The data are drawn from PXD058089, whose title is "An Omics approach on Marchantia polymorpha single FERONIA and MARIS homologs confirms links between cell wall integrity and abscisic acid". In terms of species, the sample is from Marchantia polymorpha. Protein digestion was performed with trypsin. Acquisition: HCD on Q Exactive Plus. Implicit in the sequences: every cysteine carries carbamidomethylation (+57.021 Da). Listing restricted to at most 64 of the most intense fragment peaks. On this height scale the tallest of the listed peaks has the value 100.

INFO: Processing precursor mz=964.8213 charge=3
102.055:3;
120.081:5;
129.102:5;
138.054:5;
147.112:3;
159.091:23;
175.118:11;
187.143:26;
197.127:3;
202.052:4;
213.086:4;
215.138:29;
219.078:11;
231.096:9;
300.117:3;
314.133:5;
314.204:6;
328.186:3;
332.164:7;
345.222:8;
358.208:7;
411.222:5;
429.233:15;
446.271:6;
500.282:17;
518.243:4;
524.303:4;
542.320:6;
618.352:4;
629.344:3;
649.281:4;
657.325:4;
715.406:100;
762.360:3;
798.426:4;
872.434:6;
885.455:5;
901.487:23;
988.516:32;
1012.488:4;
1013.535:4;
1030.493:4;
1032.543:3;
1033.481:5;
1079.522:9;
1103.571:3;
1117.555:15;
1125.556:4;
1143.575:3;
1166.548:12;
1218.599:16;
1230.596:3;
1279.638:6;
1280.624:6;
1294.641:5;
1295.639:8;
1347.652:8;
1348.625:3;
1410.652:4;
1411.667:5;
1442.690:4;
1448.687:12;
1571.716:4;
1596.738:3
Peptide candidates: {"TIVDISNEGTLSTLTETESWPTATAVR": 0.99}
Calculated mass: 2891.4400 Da | Error: +0.7 ppm | Explained intensity: 73% | Bond coverage: 20 of 26 | Order not shown by the fragments: T1-I2, N7-E8, G9-T10, T13-L14, T22-A23, A25-V26
Peak assignments: 175.118 = y1, 345.222 = y3, 446.271 = y4, 618.352 = y6, 715.406 = y7, 358.208 = y7²⁺, 901.487 = y8, 988.516 = y9, 1117.555 = y10, 1218.599 = y11, 1347.652 = y12, 1448.687 = y13, 215.138 = b2, 314.204 = b3, 429.233 = b4, 542.320 = b5, 629.344 = b6, 872.434 = b8, 1030.493 = b10, 1143.575 = b11, 1230.596 = b12, 500.282 = y5-NH3, 197.127 = b2-H2O, 411.222 = b4-H2O, 524.303 = b5-H2O, 1012.488 = b10-H2O, 1125.556 = b11-H2O, 187.143 = a2, 213.086 = int. TE-H2O, 231.096 = int. TE, 328.186 = int. IVD, 102.055 = immonium E, 159.091 = immonium W